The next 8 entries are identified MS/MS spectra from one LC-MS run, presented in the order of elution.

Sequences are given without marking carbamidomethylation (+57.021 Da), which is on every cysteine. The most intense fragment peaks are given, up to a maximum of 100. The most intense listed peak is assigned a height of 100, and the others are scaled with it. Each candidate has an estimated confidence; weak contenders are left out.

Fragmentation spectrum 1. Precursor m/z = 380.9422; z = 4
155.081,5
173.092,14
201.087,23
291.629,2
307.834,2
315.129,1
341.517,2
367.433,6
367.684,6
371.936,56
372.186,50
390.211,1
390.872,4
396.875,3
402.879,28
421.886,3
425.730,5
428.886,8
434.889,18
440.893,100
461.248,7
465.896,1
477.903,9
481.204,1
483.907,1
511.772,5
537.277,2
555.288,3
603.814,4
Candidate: AEGGPSTAAHSAHTVK (near certain, 99%)
Molecular formula: C63H101N21O23
Calculated monoisotopic mass: 1519.7379 Da
Bond coverage: 9 of 15
From protein: Deubiquitinating protein VCPIP1 (Vcpip1, Q8CDG3)
Taxon: Mus musculus
Residues the ladder does not order: H10-K16
Assignments: 390.211 -> y7++ | 425.730 -> y8++ +A | 461.248 -> y9++ +A | 307.834 -> y9+++ | 511.772 -> y10++ +T | 341.517 -> y10+++ | 555.288 -> y11++ +S | 603.814 -> y12++ +P | 402.879 -> y12+++ | 421.886 -> y13+++ +G | 440.893 -> y14+++ +G | 483.907 -> y15+++ +E | 201.087 -> b2 +AE | 315.129 -> b4 +GG | 481.204 -> b6-H2O | 173.092 -> a2 | 155.081 -> internal-GP

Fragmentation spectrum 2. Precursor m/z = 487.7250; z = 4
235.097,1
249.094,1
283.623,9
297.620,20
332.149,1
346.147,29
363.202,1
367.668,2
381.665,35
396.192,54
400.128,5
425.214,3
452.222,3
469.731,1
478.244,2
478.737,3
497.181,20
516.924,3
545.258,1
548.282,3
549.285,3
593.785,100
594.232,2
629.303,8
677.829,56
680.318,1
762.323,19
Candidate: HM(ox)DPPPAPM(ox)QDRSPSPR (very likely, 90%)
Molecular formula: C80H126N26O27S2
Calculated monoisotopic mass: 1946.8727 Da
Bond coverage: 6 of 16
From protein: Microtubule-associated protein 1B (Map1b, P14873)
Taxon: Mus musculus
Residues the ladder does not order: H1-D3, M9-R17
Assignments: 545.258 -> y9++ | 593.785 -> y10++ +P | 396.192 -> y10+++ | 629.303 -> y11++ +A | 677.829 -> y12++ +P | 452.222 -> y12+++ | 516.924 -> y14+++ +PP | 400.128 -> b3 +HM(ox)D | 497.181 -> b4 +P | 249.094 -> b4++ | 594.232 -> b5 +P | 297.620 -> b5++ | 346.147 -> b6++ +P | 762.323 -> b7 +A | 381.665 -> b7++ | 363.202 -> internal-PPPA

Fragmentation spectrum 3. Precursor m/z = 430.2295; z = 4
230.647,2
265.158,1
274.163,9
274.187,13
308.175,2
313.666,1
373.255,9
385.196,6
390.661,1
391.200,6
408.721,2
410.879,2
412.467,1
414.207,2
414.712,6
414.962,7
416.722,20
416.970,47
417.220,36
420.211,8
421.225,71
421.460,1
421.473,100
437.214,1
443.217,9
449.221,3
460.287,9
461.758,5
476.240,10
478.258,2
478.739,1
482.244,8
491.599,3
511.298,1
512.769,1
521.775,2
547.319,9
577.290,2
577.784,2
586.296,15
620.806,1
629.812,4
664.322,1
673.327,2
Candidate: QHAQPPKPASESSVVR (very likely, 90%)
Molecular formula: C73H120N24O24
Calculated monoisotopic mass: 1716.8907 Da
Bond coverage: 6 of 15
From protein: TBC domain-containing protein kinase-like protein (Tbck, Q8BM85)
Taxon: Mus musculus
Residues the ladder does not order: Q1-A9, V15-R16
Assignments: 274.187 -> y2 +VR | 373.255 -> y3 +V | 460.287 -> y4 +S | 230.647 -> y4++ | 547.319 -> y5 +S | 274.163 -> y5++ | 478.258 -> b9++ | 521.775 -> b10++ +S | 586.296 -> b11++ +E | 391.200 -> b11+++ | 629.812 -> b12++ +S | 420.211 -> b12+++ | 673.327 -> b13++ +S | 449.221 -> b13+++ | 482.244 -> b14+++ +V | 265.158 -> y5-H2O++ | 512.769 -> b10-H2O++ | 577.290 -> b11-H2O++ | 577.784 -> b11-NH3++ | 620.806 -> b12-H2O++ | 664.322 -> b13-H2O++

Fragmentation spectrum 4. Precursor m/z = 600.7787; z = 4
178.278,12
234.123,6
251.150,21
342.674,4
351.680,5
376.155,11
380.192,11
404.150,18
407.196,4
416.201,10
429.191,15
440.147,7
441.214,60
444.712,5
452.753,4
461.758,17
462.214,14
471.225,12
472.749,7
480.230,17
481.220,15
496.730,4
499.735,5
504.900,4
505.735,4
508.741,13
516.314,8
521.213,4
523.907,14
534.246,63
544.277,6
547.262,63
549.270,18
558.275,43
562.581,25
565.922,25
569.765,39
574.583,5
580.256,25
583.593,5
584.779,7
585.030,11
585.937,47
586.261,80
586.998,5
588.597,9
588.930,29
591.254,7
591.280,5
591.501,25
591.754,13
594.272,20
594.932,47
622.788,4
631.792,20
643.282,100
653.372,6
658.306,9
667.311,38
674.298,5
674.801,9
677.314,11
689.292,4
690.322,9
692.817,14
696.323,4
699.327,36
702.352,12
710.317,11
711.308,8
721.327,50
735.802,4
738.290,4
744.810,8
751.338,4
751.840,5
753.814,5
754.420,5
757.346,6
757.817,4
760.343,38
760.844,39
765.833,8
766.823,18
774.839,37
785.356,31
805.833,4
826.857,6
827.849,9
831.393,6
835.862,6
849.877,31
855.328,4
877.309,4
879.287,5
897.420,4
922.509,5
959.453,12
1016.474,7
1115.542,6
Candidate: SRGSQSVEGAGVM(ox)AGEPPSHSSGGR (very likely, 90%)
Molecular formula: C94H154N34O38S
Calculated monoisotopic mass: 2399.0884 Da
Bond coverage: 10 of 24
From protein: WASH complex subunit 2 (Washc2, Q6PGL7)
Taxon: Mus musculus
Residues the ladder does not order: S1-V7, P17-R25
Assignments: 441.214 -> y9++ | 505.735 -> y10++ +E | 534.246 -> y11++ +G | 569.765 -> y12++ +A | 643.282 -> y13++ +M(ox) | 429.191 -> y13+++ | 692.817 -> y14++ +V | 462.214 -> y14+++ | 721.327 -> y15++ +G | 481.220 -> y15+++ | 504.900 -> y16+++ +A | 785.356 -> y17++ +G | 523.907 -> y17+++ | 849.877 -> y18++ +E | 702.352 -> b7 | 351.680 -> b7++ | 831.393 -> b8 +E | 416.201 -> b8++ | 444.712 -> b9++ +G | 959.453 -> b10 +A | 480.230 -> b10++ | 1016.474 -> b11 +G | 508.741 -> b11++ | 1115.542 -> b12 +V | 558.275 -> b12++ | 631.792 -> b13++ +M(ox) | 667.311 -> b14++ +A | 760.343 -> b16++ +GE | 496.730 -> y10-H2O++ | 586.261 -> b6-NH3 | 342.674 -> b7-H2O++ | 407.196 -> b8-H2O++ | 471.225 -> b10-H2O++ | 499.735 -> b11-H2O++ | 549.270 -> b12-H2O++ | 622.788 -> b13-H2O++ | 658.306 -> b14-H2O++ | 751.338 -> b16-H2O++ | 584.779 -> precursor-CH4SO++++ | 585.030 -> precursor-CH4SO++++ M+1 | 751.840 -> b16-H2O++ M+1 | 760.844 -> b16++ M+1

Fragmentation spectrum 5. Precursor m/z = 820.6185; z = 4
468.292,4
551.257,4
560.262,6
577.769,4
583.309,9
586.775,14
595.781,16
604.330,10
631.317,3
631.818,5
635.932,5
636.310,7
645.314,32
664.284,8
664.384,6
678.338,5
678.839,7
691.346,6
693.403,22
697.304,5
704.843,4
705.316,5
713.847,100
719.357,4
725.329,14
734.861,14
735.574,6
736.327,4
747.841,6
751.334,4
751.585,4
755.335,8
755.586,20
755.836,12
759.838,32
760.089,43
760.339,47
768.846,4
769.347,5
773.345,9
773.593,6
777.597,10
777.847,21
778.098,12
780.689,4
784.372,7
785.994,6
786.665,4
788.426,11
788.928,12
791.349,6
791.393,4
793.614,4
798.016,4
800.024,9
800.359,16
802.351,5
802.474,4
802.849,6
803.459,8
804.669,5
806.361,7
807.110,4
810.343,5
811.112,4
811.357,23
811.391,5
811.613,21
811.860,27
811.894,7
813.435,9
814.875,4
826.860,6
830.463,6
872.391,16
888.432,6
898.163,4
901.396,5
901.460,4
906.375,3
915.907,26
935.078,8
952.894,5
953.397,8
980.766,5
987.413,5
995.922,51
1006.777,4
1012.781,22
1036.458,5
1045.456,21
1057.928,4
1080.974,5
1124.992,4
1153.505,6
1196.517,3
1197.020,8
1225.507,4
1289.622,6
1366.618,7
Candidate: TAAPHTTAHSGSAVCSDCSTDTAYHPQPVPR (near certain, 99%)
Molecular formula: C135H207N43O49S2
Calculated monoisotopic mass: 3278.4469 Da
Bond coverage: 15 of 30
From protein: Leucine-rich repeats and immunoglobulin-like domains protein 1 (Lrig1, P70193)
Taxon: Mus musculus
Residues the ladder does not order: T1-A2, P4-H9, S10-S12, T20-D21, T22-Y24, P26-Q27, P28-R31
Assignments: 468.292 -> y4 | 693.403 -> y6 +PQ | 830.463 -> y7 +H | 583.309 -> y10++ +TAY | 691.346 -> y12++ +TD | 734.861 -> y13++ +S | 814.875 -> y14++ +C | 872.391 -> y15++ +D | 915.907 -> y16++ +S | 995.922 -> y17++ +C | 664.284 -> y17+++ | 1045.456 -> y18++ +V | 697.304 -> y18+++ | 1080.974 -> y19++ +A | 1196.517 -> y22++ +SGS | 798.016 -> y22+++ | 1012.781 -> y28+++ | 1036.458 -> y29+++ +A | 777.597 -> y29++++ | 888.432 -> b9 | 560.262 -> b12++ +SGS | 595.781 -> b13++ +A | 1289.622 -> b14 +V | 645.314 -> b14++ | 725.329 -> b15++ +C | 768.846 -> b16++ +S | 906.375 -> b18++ +DC | 1057.928 -> b21++ +STD | 1225.507 -> b24++ +TAY | 813.435 -> y7-NH3 | 631.818 -> y11-H2O++ | 806.361 -> y14-NH3++ | 987.413 -> y17-NH3++ | 551.257 -> b12-H2O++ | 586.775 -> b13-H2O++ | 636.310 -> b14-H2O++ | 759.838 -> b16-H2O++ | 760.339 -> b16-H2O++ M+1 | 769.347 -> b16++ M+1 | 777.847 -> y29++++ M+1 | 778.098 -> y29++++ M+2 | 1197.020 -> y22++ M+1

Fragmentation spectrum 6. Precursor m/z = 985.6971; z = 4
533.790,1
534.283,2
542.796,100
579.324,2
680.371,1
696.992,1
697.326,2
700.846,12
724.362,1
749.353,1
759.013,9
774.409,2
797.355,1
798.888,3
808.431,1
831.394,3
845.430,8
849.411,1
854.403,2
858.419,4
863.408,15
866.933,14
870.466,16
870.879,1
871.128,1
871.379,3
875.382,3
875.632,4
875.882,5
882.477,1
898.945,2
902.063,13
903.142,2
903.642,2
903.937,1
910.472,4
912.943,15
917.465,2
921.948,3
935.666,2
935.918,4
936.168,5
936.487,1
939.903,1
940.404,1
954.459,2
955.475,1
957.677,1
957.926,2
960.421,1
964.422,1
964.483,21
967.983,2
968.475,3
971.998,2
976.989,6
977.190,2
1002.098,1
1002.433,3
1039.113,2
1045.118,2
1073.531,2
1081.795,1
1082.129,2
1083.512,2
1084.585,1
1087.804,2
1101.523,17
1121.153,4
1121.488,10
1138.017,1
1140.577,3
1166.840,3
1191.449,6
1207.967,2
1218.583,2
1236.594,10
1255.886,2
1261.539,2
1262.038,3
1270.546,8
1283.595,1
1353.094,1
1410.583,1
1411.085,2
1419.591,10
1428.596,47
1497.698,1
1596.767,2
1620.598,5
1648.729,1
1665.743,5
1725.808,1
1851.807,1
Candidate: LSLQHTQQNADGQEDGESERNSDGSGDPGRQLTGAER (very likely, 90%)
Molecular formula: C154H247N55O67
Calculated monoisotopic mass: 3938.7611 Da
Bond coverage: 15 of 36
From protein: Carboxyl-terminal PDZ ligand of neuronal nitric oxide synthase protein (Nos1ap, Q9D3A8)
Taxon: Mus musculus
Residues the ladder does not order: L1-S2, L3-Q4, N9-A10, G12-E14, G16-E17, S18-D23, G24-D27, P28-R30, Q31-E36
Assignments: 774.409 -> y7 | 1084.585 -> y10 +PGR | 542.796 -> y10++ | 700.846 -> y14++ | 696.992 -> y20+++ | 1138.017 -> y22++ +GE | 759.013 -> y22+++ | 797.355 -> y23+++ +D | 902.063 -> y26+++ +GQE | 940.404 -> y27+++ +D | 1002.098 -> y29+++ +NA | 1121.153 -> y32+++ +TQQ | 1166.840 -> y33+++ +H | 935.666 -> y35++++ +LQ | 579.324 -> b5 | 680.371 -> b6 +T | 808.431 -> b7 +Q | 936.487 -> b8 +Q | 1236.594 -> b11 +NAD | 1665.743 -> b15 | 1851.807 -> b17 +GE | 1270.546 -> b23++ | 1428.596 -> b27++ | 1255.886 -> b36+++ | 533.790 -> y10-H2O++ | 534.283 -> y10-NH3++ | 1497.698 -> y15-H2O | 749.353 -> y15-H2O++ | 1218.583 -> b11-H2O | 1648.729 -> b15-NH3 | 1261.539 -> b23-H2O++ | 1262.038 -> b23-NH3++ | 1419.591 -> b27-H2O++ | 697.326 -> y20+++ M+1 | 935.918 -> y35++++ M+1 | 936.168 -> y35++++ M+2 | 1002.433 -> y29+++ M+1 | 1121.488 -> y32+++ M+1

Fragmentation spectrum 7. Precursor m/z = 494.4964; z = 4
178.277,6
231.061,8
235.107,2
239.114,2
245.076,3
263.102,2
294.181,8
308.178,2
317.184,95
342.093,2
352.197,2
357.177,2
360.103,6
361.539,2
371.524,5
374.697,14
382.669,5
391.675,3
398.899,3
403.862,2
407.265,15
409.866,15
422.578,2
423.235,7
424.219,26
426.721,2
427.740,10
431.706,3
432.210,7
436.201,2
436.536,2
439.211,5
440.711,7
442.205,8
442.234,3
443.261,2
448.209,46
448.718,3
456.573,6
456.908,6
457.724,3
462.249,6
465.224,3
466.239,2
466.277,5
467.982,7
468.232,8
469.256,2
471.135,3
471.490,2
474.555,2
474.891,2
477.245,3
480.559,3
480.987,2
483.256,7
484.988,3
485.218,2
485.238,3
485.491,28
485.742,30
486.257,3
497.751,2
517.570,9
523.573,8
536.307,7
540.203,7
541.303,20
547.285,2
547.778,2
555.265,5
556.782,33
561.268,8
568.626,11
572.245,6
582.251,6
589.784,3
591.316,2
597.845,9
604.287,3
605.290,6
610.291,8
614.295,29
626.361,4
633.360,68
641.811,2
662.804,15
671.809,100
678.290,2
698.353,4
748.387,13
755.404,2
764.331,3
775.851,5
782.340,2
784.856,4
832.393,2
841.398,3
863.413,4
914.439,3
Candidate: KEGKPTNVEEDDPELFK (near certain, 99%)
Molecular formula: C86H135N21O32
Calculated monoisotopic mass: 1973.9582 Da
Bond coverage: 10 of 16
From protein: DnaJ homolog subfamily C member 8 (Dnajc8, Q6NZB0)
Taxon: Mus musculus
Residues the ladder does not order: K1-K4, P5-N7
Assignments: 294.181 -> y2 +FK | 407.265 -> y3 +L | 536.307 -> y4 +E | 633.360 -> y5 +P | 317.184 -> y5++ | 748.387 -> y6 +D | 374.697 -> y6++ | 863.413 -> y7 +D | 432.210 -> y7++ | 443.261 -> b4 | 755.404 -> b7 +PTN | 427.740 -> b8++ +V | 556.782 -> b10++ +EE | 371.524 -> b10+++ | 614.295 -> b11++ +D | 409.866 -> b11+++ | 671.809 -> b12++ +D | 448.209 -> b12+++ | 480.559 -> b13+++ +P | 784.856 -> b14++ +E | 523.573 -> b14+++ | 841.398 -> b15++ +L | 561.268 -> b15+++ | 610.291 -> b16+++ +F | 308.178 -> y5-H2O++ | 483.256 -> b9-H2O++ | 547.778 -> b10-H2O++ | 605.290 -> b11-H2O++ | 662.804 -> b12-H2O++ | 775.851 -> b14-H2O++ | 832.393 -> b15-H2O++ | 231.061 -> internal-DD | 245.076 -> internal-ED | 342.093 -> internal-EDD-H2O | 360.103 -> internal-EDD

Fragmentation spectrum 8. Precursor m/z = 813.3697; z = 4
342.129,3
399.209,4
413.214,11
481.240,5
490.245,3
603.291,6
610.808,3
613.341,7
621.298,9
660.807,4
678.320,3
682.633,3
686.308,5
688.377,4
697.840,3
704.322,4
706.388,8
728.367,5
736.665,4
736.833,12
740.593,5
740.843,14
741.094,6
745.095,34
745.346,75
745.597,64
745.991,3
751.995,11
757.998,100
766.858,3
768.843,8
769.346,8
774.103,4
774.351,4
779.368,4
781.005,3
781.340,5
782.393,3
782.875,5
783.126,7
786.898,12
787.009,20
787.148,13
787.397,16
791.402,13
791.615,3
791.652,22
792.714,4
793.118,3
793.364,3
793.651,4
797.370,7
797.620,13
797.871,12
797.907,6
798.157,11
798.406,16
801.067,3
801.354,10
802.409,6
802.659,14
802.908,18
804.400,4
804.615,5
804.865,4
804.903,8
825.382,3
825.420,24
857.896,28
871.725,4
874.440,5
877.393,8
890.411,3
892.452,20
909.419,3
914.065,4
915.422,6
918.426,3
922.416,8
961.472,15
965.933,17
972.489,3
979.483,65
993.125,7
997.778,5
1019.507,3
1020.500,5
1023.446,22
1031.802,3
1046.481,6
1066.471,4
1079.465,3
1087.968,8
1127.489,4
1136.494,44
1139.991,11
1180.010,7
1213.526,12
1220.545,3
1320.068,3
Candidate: ASDPHLGTLSPEDSELETHDM(ox)FPDTIHSR (near certain, 99%)
Molecular formula: C137H208N38O52S
Calculated monoisotopic mass: 3249.4521 Da
Bond coverage: 20 of 28
From protein: Mitogen-activated protein kinase kinase kinase kinase 2 (Map4k2, Q61161)
Taxon: Mus musculus
Residues the ladder does not order: A1-D3, P4-L6, H19-D20, T25-I26, H27-R29
Assignments: 399.209 -> y3 +HSR | 613.341 -> y5 +TI | 728.367 -> y6 +D | 825.420 -> y7 +P | 413.214 -> y7++ | 972.489 -> y8 +F | 686.308 -> y11++ +HDM(ox) | 736.833 -> y12++ +T | 801.354 -> y13++ +E | 857.896 -> y14++ +L | 922.416 -> y15++ +E | 965.933 -> y16++ +S | 1023.446 -> y17++ +D | 682.633 -> y17+++ | 1087.968 -> y18++ +E | 1136.494 -> y19++ +P | 757.998 -> y19+++ | 1180.010 -> y20++ +S | 787.009 -> y20+++ | 877.393 -> y23+++ +GTL | 993.125 -> y26+++ +PHL | 745.095 -> y26++++ | 621.298 -> b6 | 678.320 -> b7 +G | 779.368 -> b8 +T | 892.452 -> b9 +L | 979.483 -> b10 +S | 490.245 -> b10++ | 603.291 -> b12++ +PE | 660.807 -> b13++ +D | 704.322 -> b14++ +S | 768.843 -> b15++ +E | 825.382 -> b16++ +L | 1066.471 -> b20++ | 1139.991 -> b21++ +M(ox) | 1213.526 -> b22++ +F | 1127.489 -> y19-H2O++ | 874.440 -> b9-H2O | 961.472 -> b10-H2O | 481.240 -> b10-H2O++ | 797.370 -> precursor-CH4SO++++ | 342.129 -> internal-PED | 745.346 -> y26++++ M+1 | 745.597 -> y26++++ M+2 | 769.346 -> b15++ M+1 | 797.620 -> precursor-CH4SO++++ M+1 | 797.871 -> precursor-CH4SO++++ M+2

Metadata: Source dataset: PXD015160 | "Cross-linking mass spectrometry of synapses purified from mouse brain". Taxonomy: Mus musculus. Experimental condition: material: hippocampal synaptosomes; treatment: DSSO cross-linking. Peptides were generated by digestion with trypsin. Precursors were fragmented using CID; instrument: LTQ Orbitrap.